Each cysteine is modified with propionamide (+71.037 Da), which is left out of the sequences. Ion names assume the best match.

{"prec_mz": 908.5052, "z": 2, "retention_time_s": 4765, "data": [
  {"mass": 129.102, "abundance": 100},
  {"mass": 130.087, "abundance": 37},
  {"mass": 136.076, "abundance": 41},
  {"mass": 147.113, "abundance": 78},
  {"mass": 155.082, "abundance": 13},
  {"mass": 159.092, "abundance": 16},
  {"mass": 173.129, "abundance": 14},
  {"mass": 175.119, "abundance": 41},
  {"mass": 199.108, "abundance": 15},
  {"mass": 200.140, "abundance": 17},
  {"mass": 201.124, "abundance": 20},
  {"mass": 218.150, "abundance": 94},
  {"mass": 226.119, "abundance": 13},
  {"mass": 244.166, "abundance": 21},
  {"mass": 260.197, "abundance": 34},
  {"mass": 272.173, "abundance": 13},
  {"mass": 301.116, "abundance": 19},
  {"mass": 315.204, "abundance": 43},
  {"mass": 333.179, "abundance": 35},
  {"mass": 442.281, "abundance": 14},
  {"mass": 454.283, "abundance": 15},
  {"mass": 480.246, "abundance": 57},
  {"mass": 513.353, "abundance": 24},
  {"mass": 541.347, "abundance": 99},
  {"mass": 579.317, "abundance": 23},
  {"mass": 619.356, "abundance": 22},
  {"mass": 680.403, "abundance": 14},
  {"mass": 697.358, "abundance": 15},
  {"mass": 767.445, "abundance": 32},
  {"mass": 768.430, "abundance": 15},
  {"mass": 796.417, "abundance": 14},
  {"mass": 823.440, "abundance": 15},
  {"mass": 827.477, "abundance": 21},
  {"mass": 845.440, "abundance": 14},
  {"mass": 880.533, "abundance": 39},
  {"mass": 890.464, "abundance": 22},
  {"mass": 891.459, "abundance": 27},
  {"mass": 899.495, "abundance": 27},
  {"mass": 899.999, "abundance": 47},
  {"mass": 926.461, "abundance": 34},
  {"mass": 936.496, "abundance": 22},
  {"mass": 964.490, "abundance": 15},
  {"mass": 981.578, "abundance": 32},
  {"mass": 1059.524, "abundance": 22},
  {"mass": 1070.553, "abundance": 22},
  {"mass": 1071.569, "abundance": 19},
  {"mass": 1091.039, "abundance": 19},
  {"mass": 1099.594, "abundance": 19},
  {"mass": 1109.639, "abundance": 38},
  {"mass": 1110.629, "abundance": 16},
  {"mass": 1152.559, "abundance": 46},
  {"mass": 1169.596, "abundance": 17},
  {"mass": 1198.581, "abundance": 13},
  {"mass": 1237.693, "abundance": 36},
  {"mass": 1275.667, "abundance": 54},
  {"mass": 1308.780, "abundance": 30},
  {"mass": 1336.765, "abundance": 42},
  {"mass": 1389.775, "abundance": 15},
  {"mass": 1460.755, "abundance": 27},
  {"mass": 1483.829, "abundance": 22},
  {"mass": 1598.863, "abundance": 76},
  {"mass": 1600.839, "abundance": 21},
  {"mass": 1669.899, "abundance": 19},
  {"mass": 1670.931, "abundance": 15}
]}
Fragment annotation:
129.102  y1-H2O
130.087  y1-NH3
147.113  y1
200.140  y2-H2O
201.124  y2-NH3
218.150  y2
333.179  y3
442.281  b4
480.246  y4
513.353  a5
541.347  b5
579.317  y5
619.356  b11^2
697.358  int PELTQQ
767.445  b7
880.533  b8
899.495  precursor-H2O^2
899.999  precursor-NH3^2
936.496  y8
981.578  b9
1109.639  b10
1237.693  b11
1275.667  y11
1336.765  b12
1483.829  b13
1598.863  b14
1669.899  b15
Leading candidate: RALTVPELTQQVFDAK [firm]
Mods: none
Molecular formula: C81H134N22O25
Theoretical neutral mass: 1814.9890 Da
Backbone bonds with an ion: 11 of 15
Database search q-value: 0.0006
From protein: Tubulin beta chain (TUBB, P07437)
Position in protein: 282-297
Precursor neutral mass: 1814.996 Da
Residues whose order the peaks leave open: R1-T4, P6-E7

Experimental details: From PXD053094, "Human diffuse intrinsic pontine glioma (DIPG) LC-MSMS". The sample is from Homo sapiens. Sample conditions: material: anti-Flag immunoprecipitate from whole-cell lysate; extract: Flag affinity pull-down, SDS-PAGE gel bands. Digested with trypsin. Fragment spectra were generated by HCD and measured on Q Exactive HF.